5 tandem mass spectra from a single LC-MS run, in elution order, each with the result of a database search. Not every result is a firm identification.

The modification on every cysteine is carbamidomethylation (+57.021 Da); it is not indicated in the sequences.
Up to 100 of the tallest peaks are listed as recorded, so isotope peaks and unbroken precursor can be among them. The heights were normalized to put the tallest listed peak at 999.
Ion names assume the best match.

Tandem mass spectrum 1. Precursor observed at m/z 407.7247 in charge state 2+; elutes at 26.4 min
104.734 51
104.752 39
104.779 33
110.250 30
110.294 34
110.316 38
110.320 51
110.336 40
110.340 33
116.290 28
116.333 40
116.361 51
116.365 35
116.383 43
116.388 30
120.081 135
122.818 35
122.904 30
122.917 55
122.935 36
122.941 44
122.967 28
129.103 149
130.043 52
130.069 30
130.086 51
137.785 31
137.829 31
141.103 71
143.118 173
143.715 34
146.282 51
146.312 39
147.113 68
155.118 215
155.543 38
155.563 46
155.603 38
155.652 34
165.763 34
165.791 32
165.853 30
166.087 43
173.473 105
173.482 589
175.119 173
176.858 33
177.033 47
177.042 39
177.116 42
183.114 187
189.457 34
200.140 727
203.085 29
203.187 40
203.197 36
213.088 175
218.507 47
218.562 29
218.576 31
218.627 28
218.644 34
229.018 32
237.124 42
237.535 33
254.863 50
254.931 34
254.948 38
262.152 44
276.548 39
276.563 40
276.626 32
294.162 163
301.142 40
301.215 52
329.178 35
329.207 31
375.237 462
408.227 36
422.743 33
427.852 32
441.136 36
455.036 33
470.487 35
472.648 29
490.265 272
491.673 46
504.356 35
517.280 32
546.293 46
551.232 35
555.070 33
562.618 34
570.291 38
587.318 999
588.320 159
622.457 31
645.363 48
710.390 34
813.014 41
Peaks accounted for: 175.119: y1 +R, 262.152: y2 +S, 375.237: y3 +I, 490.265: y4 +D, 587.318: y5 +P, 294.162: y5^2, 237.124: y4-NH3^2, 570.291: y5-NH3, 200.140: a2, 588.320: y5 isotope
Proposed sequence: NLPDISR
Conf.: 0.95
Other contenders: n/a
Chemical formula: C34H59N11O12 | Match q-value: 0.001 | Taxon: Nitratidesulfovibrio vulgaris

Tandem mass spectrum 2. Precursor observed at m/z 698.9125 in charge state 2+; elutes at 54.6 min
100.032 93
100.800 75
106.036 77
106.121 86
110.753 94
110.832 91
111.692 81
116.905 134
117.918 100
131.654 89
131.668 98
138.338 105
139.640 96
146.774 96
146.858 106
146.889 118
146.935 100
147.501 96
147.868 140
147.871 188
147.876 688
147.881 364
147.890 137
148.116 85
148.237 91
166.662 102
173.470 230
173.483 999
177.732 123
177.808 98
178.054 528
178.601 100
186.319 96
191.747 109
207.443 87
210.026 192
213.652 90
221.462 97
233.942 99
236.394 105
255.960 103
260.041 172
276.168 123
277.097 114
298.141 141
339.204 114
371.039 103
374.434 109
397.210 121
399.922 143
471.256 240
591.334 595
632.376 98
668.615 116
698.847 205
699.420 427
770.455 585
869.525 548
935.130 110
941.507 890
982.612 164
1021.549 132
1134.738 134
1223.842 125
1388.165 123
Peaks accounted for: 770.455: y8, 869.525: y9 +V, 982.612: y10 +L, 298.141: b3-H2O, 397.210: b4-H2O
Proposed sequence: VESVLVAPTAGVVR
Conf.: 0.60
Other contenders: another sequence or form (0.40)

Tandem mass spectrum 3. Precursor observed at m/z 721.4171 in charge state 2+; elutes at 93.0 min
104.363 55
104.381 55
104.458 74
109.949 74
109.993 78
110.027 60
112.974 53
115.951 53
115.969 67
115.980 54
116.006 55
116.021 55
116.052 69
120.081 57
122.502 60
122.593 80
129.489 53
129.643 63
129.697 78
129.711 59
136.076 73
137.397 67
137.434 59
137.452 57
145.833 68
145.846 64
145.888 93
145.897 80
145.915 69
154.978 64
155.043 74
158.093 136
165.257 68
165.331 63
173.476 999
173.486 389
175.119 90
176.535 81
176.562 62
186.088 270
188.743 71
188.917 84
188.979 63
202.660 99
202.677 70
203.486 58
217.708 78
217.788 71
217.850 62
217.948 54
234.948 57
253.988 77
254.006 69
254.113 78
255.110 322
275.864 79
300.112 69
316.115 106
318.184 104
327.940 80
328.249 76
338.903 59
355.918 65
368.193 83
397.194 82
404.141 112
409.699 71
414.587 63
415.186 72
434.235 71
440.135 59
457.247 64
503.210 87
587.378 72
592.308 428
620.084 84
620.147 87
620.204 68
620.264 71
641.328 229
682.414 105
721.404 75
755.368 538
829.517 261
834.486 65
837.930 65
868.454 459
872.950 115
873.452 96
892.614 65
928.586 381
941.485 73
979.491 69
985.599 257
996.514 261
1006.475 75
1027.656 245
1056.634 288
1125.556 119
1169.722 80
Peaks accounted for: 587.378: y5, 928.586: y8 +LEV, 985.599: y9 +G, 1056.634: y10 +A, 1169.722: y11 +I, 186.088: b2 +NA, 457.247: b5 +SIA, 255.110: b3-H2O, 368.193: b4-H2O, 158.093: a2
Proposed sequence: NASIAGLEVVLVEK
Conf.: 0.90
Other contenders: n/a
Chemical formula: C64H112N16O21 | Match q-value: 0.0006 | Taxon: Nitratidesulfovibrio vulgaris
Looks chimeric with: GFLEQLYGSSVSR [z=2] - 175.119: y1, 318.184: b3, 592.308: y6, 755.368: y7, 868.454: y8, 996.514: y9, 1125.556: y10

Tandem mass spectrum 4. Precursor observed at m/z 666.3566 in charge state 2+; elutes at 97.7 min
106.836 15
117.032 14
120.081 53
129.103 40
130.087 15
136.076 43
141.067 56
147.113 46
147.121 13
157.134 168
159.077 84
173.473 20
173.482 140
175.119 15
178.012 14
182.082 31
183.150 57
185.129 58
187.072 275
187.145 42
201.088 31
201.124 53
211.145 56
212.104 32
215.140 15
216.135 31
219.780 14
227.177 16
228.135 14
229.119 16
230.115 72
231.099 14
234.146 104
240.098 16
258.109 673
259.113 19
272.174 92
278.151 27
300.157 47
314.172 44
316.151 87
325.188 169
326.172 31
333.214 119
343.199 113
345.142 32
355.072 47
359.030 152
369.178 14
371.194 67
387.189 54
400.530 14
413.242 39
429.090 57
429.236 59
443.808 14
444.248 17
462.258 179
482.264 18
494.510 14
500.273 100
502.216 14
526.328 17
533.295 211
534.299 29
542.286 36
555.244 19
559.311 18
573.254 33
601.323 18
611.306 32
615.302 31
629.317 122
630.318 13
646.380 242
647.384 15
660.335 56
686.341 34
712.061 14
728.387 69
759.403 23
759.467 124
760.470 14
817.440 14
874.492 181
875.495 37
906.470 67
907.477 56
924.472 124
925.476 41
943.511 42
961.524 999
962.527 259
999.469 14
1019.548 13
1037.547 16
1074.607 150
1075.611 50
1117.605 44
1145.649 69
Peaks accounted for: 147.113: y1 +K, 234.146: y2 +S, 333.214: y3 +V, 462.258: y4 +E, 533.295: y5 +A, 646.380: y6 +L, 759.467: y7 +L, 874.492: y8 +D, 961.524: y9 +S, 1074.607: y10 +I, 1145.649: y11 +A, 187.072: b2 +AD, 258.109: b3 +A, 371.194: b4 +I, 573.254: b6 +SD, 686.341: b7 +L, 129.103: y1-H2O, 130.087: y1-NH3, 216.135: y2-H2O, 444.248: y4-H2O, 429.236: y8-NH3^2, 943.511: y9-H2O, 240.098: b3-H2O, 555.244: b6-H2O, 159.077: a2, 230.115: a3, 343.199: a4, 157.134: internal-AI-CO, 185.129: internal-AI, 201.088: internal-AE, 201.124: internal-IS, 227.177: internal-LL, 229.119: internal-DL, 300.157: internal-DAI, 314.172: internal-LAE, 316.151: internal-ISD, 387.189: internal-DAIS, 413.242: internal-DLLA, 259.113: b3 isotope, 534.299: y5 isotope, 647.384: y6 isotope, 760.470: y7 isotope, 875.495: y8 isotope, 962.527: y9 isotope, 1075.611: y10 isotope
Proposed sequence: ADAISDLLAEVSK
Conf.: 0.99
Other contenders: n/a
Chemical formula: C57H98N14O22 | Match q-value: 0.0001 | Taxon: Nitratidesulfovibrio vulgaris

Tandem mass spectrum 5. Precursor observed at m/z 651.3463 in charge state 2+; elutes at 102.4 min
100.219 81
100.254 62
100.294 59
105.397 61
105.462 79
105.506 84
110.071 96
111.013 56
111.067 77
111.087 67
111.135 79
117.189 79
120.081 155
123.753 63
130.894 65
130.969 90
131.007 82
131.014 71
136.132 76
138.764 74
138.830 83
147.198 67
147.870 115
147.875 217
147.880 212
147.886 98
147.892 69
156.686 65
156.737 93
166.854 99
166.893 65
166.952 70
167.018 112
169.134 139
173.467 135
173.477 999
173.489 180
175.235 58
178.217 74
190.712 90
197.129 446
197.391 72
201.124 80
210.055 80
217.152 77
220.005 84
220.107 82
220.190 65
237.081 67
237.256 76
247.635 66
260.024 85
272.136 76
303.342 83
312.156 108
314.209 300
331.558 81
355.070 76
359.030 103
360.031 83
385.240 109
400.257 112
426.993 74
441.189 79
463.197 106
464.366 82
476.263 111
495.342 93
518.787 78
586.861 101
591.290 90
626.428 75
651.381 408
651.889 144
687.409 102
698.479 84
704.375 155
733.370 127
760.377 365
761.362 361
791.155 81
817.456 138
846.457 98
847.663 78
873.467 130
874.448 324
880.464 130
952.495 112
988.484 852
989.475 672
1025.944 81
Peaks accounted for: 217.152: y2 +VV, 314.209: y3 +P, 760.377: b7, 873.467: b8 +I, 988.484: b9 +D, 120.081: F immonium
Proposed sequence: RNGDFGLIDPVV
Conf.: 0.90
Other contenders: n/a
Chemical formula: C58H92N16O18 | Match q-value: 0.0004 | Taxon: Nitratidesulfovibrio vulgaris

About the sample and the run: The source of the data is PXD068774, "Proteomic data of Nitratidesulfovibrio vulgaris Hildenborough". Source organism: Nitratidesulfovibrio vulgaris str. Hildenborough. The study examines how the sulfonamide antibiotic sulfamethoxazole (SMX) affects the physiology and proteome of the sulfate-reducing bacterium Nitratidesulfovibrio vulgaris Hildenborough, which transforms SMX anaerobically. Triplicate cultures grown on hydrogen plus acetate with sulfate, with or without 100 µM SMX, and SMX cultures grown with lactate and sulfate were harvested in stationary phase for label-free shotgun proteomics. Sample conditions: strain: Hildenborough DSM 644; material: whole cell pellet; treatment: no sulfamethoxazole; dose: 0 µM; medium: hydrogen, acetate, sulfate; time: day 31, late stationary phase; extract: tryptic digest of crude extract. enzyme=trypsin. Fragment spectra were generated by HCD and measured on Orbitrap Fusion.